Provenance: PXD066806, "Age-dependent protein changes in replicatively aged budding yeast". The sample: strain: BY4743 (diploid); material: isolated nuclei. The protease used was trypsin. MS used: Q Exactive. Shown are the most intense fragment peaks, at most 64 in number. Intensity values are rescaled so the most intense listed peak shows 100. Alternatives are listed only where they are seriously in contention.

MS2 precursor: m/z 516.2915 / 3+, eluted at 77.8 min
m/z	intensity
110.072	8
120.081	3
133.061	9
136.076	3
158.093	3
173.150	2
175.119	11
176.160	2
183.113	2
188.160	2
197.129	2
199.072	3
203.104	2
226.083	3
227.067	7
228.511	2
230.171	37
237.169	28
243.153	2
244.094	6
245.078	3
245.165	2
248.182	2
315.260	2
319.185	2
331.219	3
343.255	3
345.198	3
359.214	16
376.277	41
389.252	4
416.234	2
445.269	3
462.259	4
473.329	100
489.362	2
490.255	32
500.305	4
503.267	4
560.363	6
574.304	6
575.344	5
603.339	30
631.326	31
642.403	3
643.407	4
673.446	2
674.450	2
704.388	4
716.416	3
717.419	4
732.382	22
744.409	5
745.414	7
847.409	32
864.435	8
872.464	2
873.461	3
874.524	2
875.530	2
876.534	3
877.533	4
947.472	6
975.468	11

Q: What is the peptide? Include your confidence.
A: (tmt)-EMIEDQVPK(tmt) (prob. 99%)

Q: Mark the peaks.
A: y1 376.277 | y2 473.329 | y2++ 237.169 | b1 359.214 | b2 490.255 | b3 603.339 | b4 732.382 | b5 847.409 | b6 975.468 | a1 331.219 | a2 462.259 | a3 575.344 | a4 704.388 | a6 947.472 | internal-VP 197.129 | internal-ED-H2O 227.067 | internal-DQ 244.094 | internal-ED 245.078 | intact tag 230.171

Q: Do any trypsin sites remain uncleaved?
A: No missed cleavages.